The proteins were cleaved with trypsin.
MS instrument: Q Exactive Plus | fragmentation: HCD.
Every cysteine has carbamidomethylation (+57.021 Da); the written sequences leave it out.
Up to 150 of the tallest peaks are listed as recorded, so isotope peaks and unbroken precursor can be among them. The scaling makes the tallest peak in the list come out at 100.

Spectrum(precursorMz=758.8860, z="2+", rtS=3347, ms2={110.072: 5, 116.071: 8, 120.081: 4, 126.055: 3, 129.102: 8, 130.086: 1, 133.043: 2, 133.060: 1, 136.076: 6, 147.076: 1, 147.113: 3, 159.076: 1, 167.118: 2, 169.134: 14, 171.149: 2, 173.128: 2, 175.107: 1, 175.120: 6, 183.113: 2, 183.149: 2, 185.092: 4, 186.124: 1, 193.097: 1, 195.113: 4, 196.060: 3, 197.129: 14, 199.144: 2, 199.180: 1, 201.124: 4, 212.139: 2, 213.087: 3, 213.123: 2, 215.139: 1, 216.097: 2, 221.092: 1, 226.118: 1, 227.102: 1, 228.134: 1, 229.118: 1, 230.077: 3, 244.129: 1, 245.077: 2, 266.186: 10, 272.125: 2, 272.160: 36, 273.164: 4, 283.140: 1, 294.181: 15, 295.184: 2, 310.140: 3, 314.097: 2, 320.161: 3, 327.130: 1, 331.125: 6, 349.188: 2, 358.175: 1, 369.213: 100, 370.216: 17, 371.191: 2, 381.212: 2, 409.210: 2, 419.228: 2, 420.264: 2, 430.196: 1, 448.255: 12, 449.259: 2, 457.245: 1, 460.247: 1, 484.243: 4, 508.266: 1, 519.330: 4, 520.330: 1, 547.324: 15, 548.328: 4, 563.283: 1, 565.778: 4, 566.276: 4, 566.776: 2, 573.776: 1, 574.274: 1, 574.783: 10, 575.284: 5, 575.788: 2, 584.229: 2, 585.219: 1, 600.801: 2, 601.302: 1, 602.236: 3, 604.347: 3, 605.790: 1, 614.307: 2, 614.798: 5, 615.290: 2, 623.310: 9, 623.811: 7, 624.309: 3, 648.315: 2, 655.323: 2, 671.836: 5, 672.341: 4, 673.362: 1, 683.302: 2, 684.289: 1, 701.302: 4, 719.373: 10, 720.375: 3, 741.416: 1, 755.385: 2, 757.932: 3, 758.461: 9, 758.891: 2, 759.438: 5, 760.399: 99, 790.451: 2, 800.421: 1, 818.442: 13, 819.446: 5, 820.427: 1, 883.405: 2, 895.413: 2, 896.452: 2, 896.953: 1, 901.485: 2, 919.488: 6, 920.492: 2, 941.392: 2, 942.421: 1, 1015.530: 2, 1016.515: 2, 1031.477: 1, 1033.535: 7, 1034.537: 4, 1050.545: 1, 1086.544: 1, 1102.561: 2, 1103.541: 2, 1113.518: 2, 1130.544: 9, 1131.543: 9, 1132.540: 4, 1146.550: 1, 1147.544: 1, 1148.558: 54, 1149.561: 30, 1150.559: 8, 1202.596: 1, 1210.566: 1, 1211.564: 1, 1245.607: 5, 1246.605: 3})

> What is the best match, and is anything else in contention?
#1 KGYVVGDVTNDPPVG | 99%

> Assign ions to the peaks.
136.08 → immonium Y
167.12 → internal PP-CO
169.13 → internal PV-CO
171.15 → internal VV-CO
173.13 → internal VT-CO
175.11 → y2
183.11 → internal VT-H2O
185.09 → internal DP-CO
186.12 → b2
193.10 → internal GY-CO
195.11 → internal PP
197.13 → internal PV
199.14 → internal VV
201.12 → internal VT
213.09 → internal DP
216.10 → internal TN
221.09 → internal GY
230.08 → internal ND
272.13 → internal VGD
272.16 → y3
273.16 → y3 isotope
294.18 → internal PPV
295.18 → internal PPV isotope
310.14 → internal DPP
320.16 → internal GYV
327.13 → internal NDP
331.13 → internal TND
349.19 → b3
369.21 → y4
370.22 → y4 isotope
371.19 → internal VVGD
409.21 → internal DPPV
419.23 → internal GYVV
430.20 → internal DVTN
448.26 → b4
449.26 → b4 isotope
460.25 → b9^2
484.24 → y5
508.27 → b10-H2O^2
519.33 → a5
520.33 → a5 isotope
547.32 → b5
548.33 → b5 isotope
565.78 → b11-H2O^2
566.28 → b11-H2O^2 isotope
566.78 → b11-H2O^2 2nd isotope
574.78 → b11^2
575.28 → b11^2 isotope
575.79 → b11^2 2nd isotope
604.35 → b6
614.31 → b12-H2O^2
614.80 → b12-NH3^2
623.31 → b12^2
623.81 → b12^2 isotope
624.31 → b12^2 2nd isotope
671.84 → b13^2
672.34 → b13^2 isotope
719.37 → b7
720.38 → b7 isotope
758.89 → prec^2
790.45 → a8
818.44 → b8
819.45 → b8 isotope
895.41 → y9-H2O
901.49 → b9-H2O
919.49 → b9
920.49 → b9 isotope
1015.53 → b10-H2O
1016.52 → b10-NH3
1033.54 → b10
1034.54 → b10 isotope
1130.54 → b11-H2O
1131.54 → b11-H2O isotope
1132.54 → b11-H2O 2nd isotope
1148.56 → b11
1149.56 → b11 isotope
1150.56 → b11 2nd isotope
1245.61 → b12
1246.61 → b12 isotope

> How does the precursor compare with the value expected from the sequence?
The theoretical m/z is 758.8857, which gives an error of +0.3 ppm.

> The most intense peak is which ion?
What appears at m/z 369.213 is y4, namely the last 4 residues (PPVG), charge 1+.